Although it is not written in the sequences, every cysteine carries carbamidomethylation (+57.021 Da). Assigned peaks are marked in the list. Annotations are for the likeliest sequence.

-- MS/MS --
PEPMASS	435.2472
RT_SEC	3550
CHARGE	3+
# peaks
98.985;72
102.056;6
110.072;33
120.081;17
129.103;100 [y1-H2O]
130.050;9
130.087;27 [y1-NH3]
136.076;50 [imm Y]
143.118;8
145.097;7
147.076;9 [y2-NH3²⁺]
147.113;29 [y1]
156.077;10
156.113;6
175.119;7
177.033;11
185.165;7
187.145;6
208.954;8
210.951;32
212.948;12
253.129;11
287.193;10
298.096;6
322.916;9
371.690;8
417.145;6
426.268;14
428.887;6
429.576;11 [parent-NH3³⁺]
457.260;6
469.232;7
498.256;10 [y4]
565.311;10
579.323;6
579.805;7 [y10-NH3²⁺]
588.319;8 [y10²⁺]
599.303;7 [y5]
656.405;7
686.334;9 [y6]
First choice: KVKVYSTTSYK, near certain
Calculated mass: 1302.7184 Da
From protein: U3 small nucleolar RNA-associated protein 15 homolog (UTP15, Q8TED0)
Protein's organism: Homo sapiens
Neutral mass: 1302.720 Da

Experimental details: The sample comes from Homo sapiens. The sample: material: glioblastoma cell line cells. Which fragmentation method? HCD.